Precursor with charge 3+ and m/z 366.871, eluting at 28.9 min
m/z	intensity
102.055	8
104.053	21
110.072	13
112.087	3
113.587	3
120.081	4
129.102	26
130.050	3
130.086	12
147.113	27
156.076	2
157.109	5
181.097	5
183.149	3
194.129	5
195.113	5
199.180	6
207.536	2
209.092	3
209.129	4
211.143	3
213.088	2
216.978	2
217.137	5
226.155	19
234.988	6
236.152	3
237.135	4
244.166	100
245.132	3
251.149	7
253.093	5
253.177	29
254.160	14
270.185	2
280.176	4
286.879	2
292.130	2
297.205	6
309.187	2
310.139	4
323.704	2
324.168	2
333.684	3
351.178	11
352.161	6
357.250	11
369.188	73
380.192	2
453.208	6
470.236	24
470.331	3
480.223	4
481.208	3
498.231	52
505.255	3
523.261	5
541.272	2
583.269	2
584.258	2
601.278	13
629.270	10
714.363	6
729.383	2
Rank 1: RPDEMLLPK (0.99)
PTMs: none
Formula: C48H83N13O14S
Intensity explained: 74%
Backbone bonds with an ion: 7 of 8
Residues whose order the peaks leave open: R1-P2
Matched peaks:
102.055	8	E immonium
104.053	21	M immonium
110.072	13	unassigned
112.087	3	R-NH3 immonium
113.587	3	unassigned
120.081	4	unassigned
129.102	26	y1-H2O
130.050	3	unassigned
130.086	12	y1-NH3
147.113	27	y1
156.076	2	unassigned
157.109	5	unassigned
181.097	5	unassigned
183.149	3	int. LP-CO
194.129	5	unassigned
195.113	5	unassigned
199.180	6	unassigned
207.536	2	unassigned
209.092	3	unassigned
209.129	4	unassigned
211.143	3	int. LP
213.088	2	int. PD
216.978	2	unassigned
217.137	5	int. ML-CO
226.155	19	y2-H2O
234.988	6	unassigned
236.152	3	b2-H2O
237.135	4	b2-NH3
244.166	100	y2
245.132	3	int. ML
251.149	7	unassigned
253.093	5	unassigned
253.177	29	unassigned
254.160	14	b2
270.185	2	unassigned
280.176	4	unassigned
286.879	2	unassigned
292.130	2	unassigned
297.205	6	unassigned
309.187	2	unassigned
310.139	4	unassigned
323.704	2	unassigned
324.168	2	unassigned
333.684	3	unassigned
351.178	11	b3-H2O
352.161	6	b3-NH3
357.250	11	y3
369.188	73	b3
380.192	2	unassigned
453.208	6	unassigned
470.236	24	a4
470.331	3	y4
480.223	4	b4-H2O
481.208	3	b4-NH3
498.231	52	b4
505.255	3	unassigned
523.261	5	unassigned
541.272	2	unassigned
583.269	2	unassigned
584.258	2	unassigned
601.278	13	a5
629.270	10	b5
714.363	6	unassigned
729.383	2	unassigned

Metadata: Sample conditions: run type: standard. Precursors were fragmented using HCD. Origin: chemical peptide synthesis.